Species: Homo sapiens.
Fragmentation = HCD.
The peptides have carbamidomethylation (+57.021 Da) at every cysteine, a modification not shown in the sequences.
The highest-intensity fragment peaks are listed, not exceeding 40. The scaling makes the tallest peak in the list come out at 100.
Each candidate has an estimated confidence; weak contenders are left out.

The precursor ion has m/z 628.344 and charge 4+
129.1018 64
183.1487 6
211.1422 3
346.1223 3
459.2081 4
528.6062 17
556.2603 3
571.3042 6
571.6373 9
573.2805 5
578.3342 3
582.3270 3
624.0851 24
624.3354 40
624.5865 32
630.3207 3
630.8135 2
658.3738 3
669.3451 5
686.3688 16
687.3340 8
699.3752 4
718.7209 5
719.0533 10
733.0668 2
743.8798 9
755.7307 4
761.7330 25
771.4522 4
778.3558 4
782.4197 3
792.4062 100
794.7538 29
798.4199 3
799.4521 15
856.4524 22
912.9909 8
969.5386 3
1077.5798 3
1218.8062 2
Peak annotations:
m/z 211.1422: b_2-NH3
m/z 346.1223: int ESE
m/z 459.2081: int ESEL
m/z 528.6062: y_13³⁺
m/z 556.2603: b_5-NH3
m/z 571.3042: y_14³⁺
m/z 571.6373: y_14³⁺ isotope
m/z 573.2805: b_5
m/z 578.3342: b_15³⁺
m/z 624.0851: precursor-NH3⁴⁺
m/z 624.3354: precursor-NH3⁴⁺ isotope
m/z 624.5865: precursor-NH3⁴⁺ 2nd isotope
m/z 630.3207: y_10²⁺
m/z 658.3738: a_6
m/z 669.3451: b_6-NH3
m/z 686.3688: b_6
m/z 687.3340: y_11²⁺
m/z 718.7209: y_18³⁺
m/z 719.0533: y_18³⁺ isotope
m/z 743.8798: y_12²⁺
m/z 761.7330: y_19³⁺
m/z 771.4522: a_7
m/z 778.3558: y_6
m/z 782.4197: b_7-NH3
m/z 792.4062: y_13²⁺
m/z 794.7538: y_20³⁺
m/z 799.4521: b_7
m/z 856.4524: y_14²⁺
m/z 912.9909: y_15²⁺
m/z 969.5386: y_16²⁺
m/z 1077.5798: y_18²⁺
Call: KVESELIKPINPRLDGCIRSW
Probability correct: 0.99
Also possible: none found
Chemical formula: C111H184N32O32S
Protein: Vitamin K-dependent protein S (PROS1, P07225)
Order not shown by the fragments: S4-E5, P12-D15, G16-W21